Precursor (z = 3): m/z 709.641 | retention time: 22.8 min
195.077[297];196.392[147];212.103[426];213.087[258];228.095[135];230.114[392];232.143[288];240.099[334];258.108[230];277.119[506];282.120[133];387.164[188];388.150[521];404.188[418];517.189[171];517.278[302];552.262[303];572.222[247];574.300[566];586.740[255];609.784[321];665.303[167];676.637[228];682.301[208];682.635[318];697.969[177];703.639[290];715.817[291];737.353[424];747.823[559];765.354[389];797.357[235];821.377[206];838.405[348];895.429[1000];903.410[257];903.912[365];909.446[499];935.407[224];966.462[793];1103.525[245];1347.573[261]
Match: QEFEVM[Oxidation]EDHAGTYGLGD[Carbamidomethyl]R
Confidence: 0.65
Marked peaks:
ion	m/z
y3	404.19
y4	517.28
y5	574.30
y6	737.35
y7	838.41
y8	895.43
y9	966.46
y10	1103.53
y10(2+)	552.26
y11(2+)	609.78
y12	1347.57
y13(2+)	747.82
y14(2+)	797.36
y16(2+)	935.41
b2	258.11
y7-NH3	821.38
y12-H2O(2+)	665.30
y13-CH4SO(2+)	715.82
y14-CH4SO(2+)	765.35
y16-CH4SO(2+)	903.41
b2-H2O	240.10
b3-H2O	387.16
b3-NH3	388.15
b4-NH3	517.19
b9-H2O(2+)	572.22
a2	230.11
precursor-H2O(3+)	703.64
int(EF)	277.12
y16-CH4SO(2+) isotope	903.91

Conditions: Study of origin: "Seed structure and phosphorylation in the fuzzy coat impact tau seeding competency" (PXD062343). Sample source (organism): Homo sapiens. Sample details: treatment: GSK3 beta kinase. Proteolysis was carried out with trypsin. Tandem mass spectra were obtained on Orbitrap Exploris 480 by means of HCD fragmentation.